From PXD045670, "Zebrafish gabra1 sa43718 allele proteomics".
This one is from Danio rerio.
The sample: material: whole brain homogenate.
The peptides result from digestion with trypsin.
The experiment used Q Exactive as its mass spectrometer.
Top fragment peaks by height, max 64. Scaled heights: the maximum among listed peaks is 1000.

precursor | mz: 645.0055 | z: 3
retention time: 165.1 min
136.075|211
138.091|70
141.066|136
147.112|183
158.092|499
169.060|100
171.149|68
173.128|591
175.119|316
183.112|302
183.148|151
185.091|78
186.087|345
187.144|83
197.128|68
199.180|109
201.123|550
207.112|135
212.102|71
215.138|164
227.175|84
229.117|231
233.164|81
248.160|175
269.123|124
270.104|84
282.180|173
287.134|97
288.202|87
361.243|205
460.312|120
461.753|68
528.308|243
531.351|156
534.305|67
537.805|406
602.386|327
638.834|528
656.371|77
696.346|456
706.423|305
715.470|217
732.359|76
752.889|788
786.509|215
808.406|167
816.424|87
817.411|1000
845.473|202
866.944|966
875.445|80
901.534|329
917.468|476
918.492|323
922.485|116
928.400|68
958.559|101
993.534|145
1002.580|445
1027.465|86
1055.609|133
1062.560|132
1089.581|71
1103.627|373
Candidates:
  VTVELDSDRPDLAAYLR [very high, 99%]
PTMs: none; Molecular formula: C84H137N23O29; Calculated monoisotopic mass: 1931.9953 Da; Precursor mass error: -0.3 ppm; Observed mass: 1931.995 Da
Peak identities: 817.41 y14++, 866.94 y15++, 752.89 y13++, 173.13 a2+, 201.12 b2+, 638.83 y11++, 158.09 y1-NH3+, 917.47 y16++, 696.35 y12++, 537.81 y9++, 175.12 y1+, 706.42 y6+, 183.11 b2-H2O+, 229.12 internal-VE, 136.08 imm Y, 282.18 b3-H2O+, 808.41 y14-H2O++, 288.20 y2+